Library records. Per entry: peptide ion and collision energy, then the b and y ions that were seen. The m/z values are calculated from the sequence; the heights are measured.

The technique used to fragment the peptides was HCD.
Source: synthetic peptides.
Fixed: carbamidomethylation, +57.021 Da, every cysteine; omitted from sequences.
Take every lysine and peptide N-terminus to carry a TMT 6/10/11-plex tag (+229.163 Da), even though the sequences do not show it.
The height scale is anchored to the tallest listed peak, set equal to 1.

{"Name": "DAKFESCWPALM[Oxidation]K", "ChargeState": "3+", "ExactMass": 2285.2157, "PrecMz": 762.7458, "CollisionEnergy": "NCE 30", "msms": [[318.701, 0.03, "y3(2+)"], [345.197, 0.26, "b1"], [376.276, 0.31, "y1"], [387.250, 0.05, "b3(2+)"], [402.746, 0.32, "y5(2+)"], [416.234, 0.04, "b2"], [460.784, 0.07, "b4(2+)"], [495.786, 0.04, "y6(2+)"], [523.311, 0.14, "y2"], [525.305, 0.32, "b5(2+)"], [568.821, 0.15, "b6(2+)"], [636.395, 0.08, "y3"], [648.837, 1.00, "b7(2+)"], [683.838, 0.03, "y9(2+)"], [707.432, 0.12, "y4"], [741.876, 0.81, "b8(2+)"], [773.492, 0.04, "b3"], [790.403, 0.07, "b9(2+)"], [804.485, 0.43, "y5"], [825.921, 0.34, "b10(2+)"], [882.463, 0.12, "b11(2+)"], [971.520, 0.03, "y12(2+)"], [990.564, 0.03, "y6"], [1049.603, 0.04, "b5"], [1136.635, 0.03, "b6"], [1296.666, 0.07, "b7"], [1482.745, 0.05, "b8"]]}

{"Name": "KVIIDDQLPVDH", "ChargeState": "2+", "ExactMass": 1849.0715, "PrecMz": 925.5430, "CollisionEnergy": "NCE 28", "msms": [[156.077, 0.26, "y1"], [271.104, 0.29, "y2"], [370.172, 0.02, "y3"], [467.225, 1.00, "y4"], [571.863, 0.12, "b6(2+)"], [580.309, 0.07, "y5"], [587.428, 0.07, "b1"], [635.892, 0.27, "b7(2+)"], [686.497, 0.05, "b2"], [692.434, 0.49, "b8(2+)"], [708.367, 0.07, "y6"], [740.961, 0.07, "b9(2+)"], [790.495, 0.13, "b10(2+)"], [799.581, 0.06, "b3"], [823.394, 0.11, "y7"], [848.008, 0.69, "b11(2+)"], [912.665, 0.08, "b4"], [938.421, 0.03, "y8"], [1027.692, 0.18, "b5"], [1051.505, 0.02, "y9"], [1142.719, 0.20, "b6"], [1263.658, 0.02, "y11"], [1270.777, 0.19, "b7"], [1383.861, 0.43, "b8"], [1579.982, 0.05, "b10"], [1695.009, 0.06, "b11"]]}

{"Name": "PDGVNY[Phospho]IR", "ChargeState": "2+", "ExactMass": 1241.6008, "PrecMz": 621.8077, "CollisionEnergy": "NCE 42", "msms": [[175.119, 1.00, "y1"], [288.203, 0.10, "y2"], [442.250, 0.59, "b2"], [499.271, 0.27, "b3"], [531.233, 0.07, "y3"], [598.340, 0.23, "b4"], [645.276, 0.09, "y4"], [712.383, 0.63, "b5"], [744.344, 0.04, "y5"], [801.365, 0.91, "y6"], [916.392, 0.09, "y7"], [955.412, 0.17, "b6"]]}

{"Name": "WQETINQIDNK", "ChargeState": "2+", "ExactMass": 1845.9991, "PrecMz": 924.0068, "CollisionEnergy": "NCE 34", "msms": [[376.276, 0.23, "y1"], [416.250, 0.39, "b1"], [490.319, 1.00, "y2"], [544.308, 0.26, "b2"], [605.346, 0.29, "y3"], [673.351, 0.30, "b3"], [718.430, 0.13, "y4"], [774.398, 0.27, "b4"], [846.488, 0.10, "y5"], [887.482, 0.18, "b5"], [960.531, 0.22, "y6"], [1001.525, 0.11, "b6"], [1073.615, 0.06, "y7"], [1129.584, 0.11, "b7"], [1174.663, 0.09, "y8"], [1242.668, 0.06, "b8"], [1303.706, 0.05, "y9"], [1357.695, 0.14, "b9"], [1431.764, 0.04, "y10"], [1471.738, 0.02, "b10"]]}

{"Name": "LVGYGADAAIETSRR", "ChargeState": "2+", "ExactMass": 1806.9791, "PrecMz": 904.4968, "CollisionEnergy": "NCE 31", "msms": [[175.119, 0.89, "y1"], [331.220, 0.02, "y2"], [343.254, 0.35, "b1"], [442.323, 0.32, "b2"], [452.254, 0.04, "y8(2+)"], [499.344, 0.10, "b3"], [519.300, 0.17, "y4"], [662.407, 0.10, "b4"], [683.839, 0.02, "y13(2+)"], [733.373, 0.06, "y14(2+)"], [790.466, 0.05, "b6"], [817.441, 0.44, "b14(2+)"], [903.501, 0.65, "y8"], [905.493, 1.00, "b7"], [976.530, 0.06, "b8"], [1047.567, 0.07, "b9"], [1146.586, 0.04, "y11"], [1289.694, 0.07, "b11"], [1309.650, 0.04, "y12"], [1366.671, 0.05, "y13"], [1633.875, 0.15, "b14"]]}

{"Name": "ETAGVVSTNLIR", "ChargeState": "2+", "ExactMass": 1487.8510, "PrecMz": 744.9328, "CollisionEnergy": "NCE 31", "msms": [[175.119, 1.00, "y1"], [288.203, 0.07, "y2"], [359.213, 0.95, "b1"], [401.287, 0.07, "y3"], [460.260, 0.42, "b2"], [515.330, 0.04, "y4"], [531.298, 0.33, "b3"], [588.319, 0.25, "b4"], [616.378, 0.06, "y5"], [687.387, 0.61, "b5"], [703.410, 0.16, "y6"], [786.456, 0.42, "b6"], [802.478, 0.22, "y7"], [873.488, 0.11, "b7"], [901.547, 0.05, "y8"], [958.568, 0.18, "y9"], [974.536, 0.04, "b8"], [1029.605, 0.13, "y10"], [1088.578, 0.13, "b9"], [1130.653, 0.27, "y11"], [1201.663, 0.08, "b10"], [1314.747, 0.07, "b11"]]}

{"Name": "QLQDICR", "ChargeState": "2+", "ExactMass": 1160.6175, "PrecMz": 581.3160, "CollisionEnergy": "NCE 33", "msms": [[175.119, 0.38, "y1"], [335.150, 0.06, "y2"], [358.229, 0.30, "b1"], [448.234, 1.00, "y3"], [471.313, 0.13, "b2"], [563.261, 0.05, "y4"], [599.371, 0.10, "b3"], [691.319, 0.06, "y5"], [714.398, 0.74, "b4"], [804.403, 0.12, "y6"], [827.482, 0.15, "b5"], [987.513, 0.07, "b6"]]}

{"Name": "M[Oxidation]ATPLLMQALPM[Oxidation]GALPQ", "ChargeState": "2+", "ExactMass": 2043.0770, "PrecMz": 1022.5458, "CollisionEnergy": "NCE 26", "msms": [[147.076, 0.07, "y1"], [244.129, 1.00, "y2"], [357.213, 0.11, "y3"], [549.290, 0.04, "b3"], [729.360, 0.36, "y7"], [759.427, 0.02, "b5"], [842.444, 0.03, "y8"], [872.511, 0.05, "b6"], [1003.552, 0.05, "b7"], [1131.610, 0.06, "b8"], [1202.647, 0.17, "b9"], [1315.732, 0.90, "b10"], [1687.878, 0.03, "b14"], [1800.962, 0.13, "b15"]]}

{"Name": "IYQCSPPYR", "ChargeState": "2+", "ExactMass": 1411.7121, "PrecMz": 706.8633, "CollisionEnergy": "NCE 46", "msms": [[175.119, 0.85, "y1"], [338.182, 0.08, "y2"], [343.254, 1.00, "b1"], [435.235, 0.16, "y3"], [506.318, 0.88, "b2"], [532.288, 0.61, "y4"], [619.320, 0.13, "y5"], [634.376, 0.61, "b3"], [779.350, 0.09, "y6"], [794.407, 0.25, "b4"], [881.439, 0.11, "b5"], [907.409, 0.04, "y7"], [1070.472, 0.12, "y8"]]}

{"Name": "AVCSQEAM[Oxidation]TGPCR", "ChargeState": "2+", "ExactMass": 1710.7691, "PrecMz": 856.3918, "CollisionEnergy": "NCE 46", "msms": [[175.119, 0.35, "y1"], [301.207, 1.00, "b1"], [335.150, 0.03, "y2"], [400.276, 0.51, "b2"], [432.202, 0.11, "y3"], [489.224, 0.84, "y4"], [560.306, 0.35, "b3"], [590.271, 0.22, "y5"], [647.338, 0.23, "b4"], [775.397, 0.30, "b5"], [904.440, 0.30, "b6"], [975.477, 0.17, "b7"]]}

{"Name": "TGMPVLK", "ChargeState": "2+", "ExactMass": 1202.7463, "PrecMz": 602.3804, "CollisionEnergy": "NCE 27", "msms": [[331.218, 0.24, "b1"], [343.244, 0.02, "y4(2+)"], [376.276, 0.32, "y1"], [388.239, 0.19, "b2"], [489.360, 0.19, "y2"], [519.280, 0.97, "b3"], [588.428, 0.04, "y3"], [616.333, 0.03, "b4"], [685.481, 1.00, "y4"], [715.401, 0.12, "b5"], [816.521, 0.07, "y5"], [828.485, 0.11, "b6"], [873.543, 0.16, "y6"]]}

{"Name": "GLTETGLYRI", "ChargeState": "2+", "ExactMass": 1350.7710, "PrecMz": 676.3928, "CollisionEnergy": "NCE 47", "msms": [[132.102, 0.02, "y1"], [287.192, 0.61, "b1"], [288.203, 0.15, "y2"], [400.276, 0.44, "b2"], [451.266, 0.10, "y3"], [501.323, 0.49, "b3"], [564.350, 0.02, "y4"], [621.372, 0.06, "y5"], [630.366, 0.53, "b4"], [722.420, 0.16, "y6"], [731.414, 0.33, "b5"], [788.435, 1.00, "b6"], [851.462, 0.05, "y7"], [901.519, 0.21, "b7"], [952.510, 0.09, "y8"]]}

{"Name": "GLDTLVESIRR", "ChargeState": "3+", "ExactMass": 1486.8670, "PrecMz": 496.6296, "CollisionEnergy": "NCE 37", "msms": [[166.114, 0.01, "y2(2+)"], [175.119, 0.64, "y1"], [222.656, 0.02, "y3(2+)"], [266.172, 0.37, "y4(2+)"], [287.192, 0.04, "b1"], [330.693, 0.08, "y5(2+)"], [331.220, 0.02, "y2"], [380.227, 0.12, "y6(2+)"], [400.276, 0.12, "b2"], [436.769, 0.05, "y7(2+)"], [444.304, 0.04, "y3"], [487.293, 0.55, "y8(2+)"], [515.303, 0.90, "b3"], [531.336, 0.16, "y4"], [544.807, 0.04, "y9(2+)"], [601.349, 0.07, "y10(2+)"], [616.350, 1.00, "b4"], [657.385, 0.25, "b10(2+)"], [660.379, 0.21, "y5"], [729.434, 0.63, "b5"], [759.447, 0.13, "y6"], [828.503, 0.12, "b6"], [872.531, 0.02, "y7"], [957.545, 0.10, "b7"], [973.579, 0.01, "y8"], [1044.578, 0.03, "b8"], [1157.661, 0.02, "b9"]]}

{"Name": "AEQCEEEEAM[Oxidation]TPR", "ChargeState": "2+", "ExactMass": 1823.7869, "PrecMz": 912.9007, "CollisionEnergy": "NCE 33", "msms": [[272.172, 0.80, "y2"], [301.207, 0.80, "b1"], [373.219, 0.20, "y3"], [430.250, 1.00, "b2"], [558.308, 0.40, "b3"], [591.292, 0.40, "y5"], [718.339, 0.20, "b4"], [720.334, 0.20, "y6"], [847.382, 0.40, "b5"], [976.424, 0.60, "b6"], [1105.467, 0.40, "b7"], [1234.510, 0.40, "b8"], [1305.547, 0.20, "b9"]]}